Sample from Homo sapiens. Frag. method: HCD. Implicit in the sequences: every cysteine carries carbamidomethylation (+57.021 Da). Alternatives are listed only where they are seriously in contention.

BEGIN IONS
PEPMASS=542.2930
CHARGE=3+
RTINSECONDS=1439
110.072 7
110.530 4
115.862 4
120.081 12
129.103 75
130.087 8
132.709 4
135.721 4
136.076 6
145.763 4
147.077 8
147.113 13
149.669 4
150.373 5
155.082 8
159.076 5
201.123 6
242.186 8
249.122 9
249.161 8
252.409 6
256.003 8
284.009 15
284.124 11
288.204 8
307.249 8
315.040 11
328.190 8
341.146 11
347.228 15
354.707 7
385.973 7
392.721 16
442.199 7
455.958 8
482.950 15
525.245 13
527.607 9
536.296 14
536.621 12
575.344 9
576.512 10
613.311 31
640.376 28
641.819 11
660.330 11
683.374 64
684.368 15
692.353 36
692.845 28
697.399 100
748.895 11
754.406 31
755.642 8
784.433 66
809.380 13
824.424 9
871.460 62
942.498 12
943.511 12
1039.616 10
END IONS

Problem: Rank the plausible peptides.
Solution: KLTGPGEASSGVGHSLK
P(correct): 0.99

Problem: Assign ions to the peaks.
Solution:
immonium H	110.07
y(1)-H2O	129.10
y(1)-NH3	130.09
y(1)	147.11
internal GP	155.08
internal TG	159.08
internal SL	201.12
b(2)	242.19
b(5)++	249.16
internal PGE	284.12
internal GPGE	341.15
y(3)	347.23
y(8)++	392.72
prec-H2O+++	536.30
prec-NH3+++	536.62
y(13)++	613.31
y(6)	640.38
y(14)++	641.82
b(7)	683.37
y(15)++	692.35
y(7)	697.40
y(16)++	748.90
b(8)	754.41
y(8)	784.43
b(9)-NH3	824.42
y(9)	871.46
y(10)	942.50

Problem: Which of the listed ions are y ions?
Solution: y1, y3, y6, y7, y8, y9, y10, y13, y14, y15 and y16.

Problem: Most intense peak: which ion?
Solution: Peak m/z 697.399 -> y(7): the last 7 residues (GVGHSLK), charge 1+.

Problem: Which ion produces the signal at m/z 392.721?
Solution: m/z 392.721 = y(8)++; the last 8 residues (SGVGHSLK), charge 2+.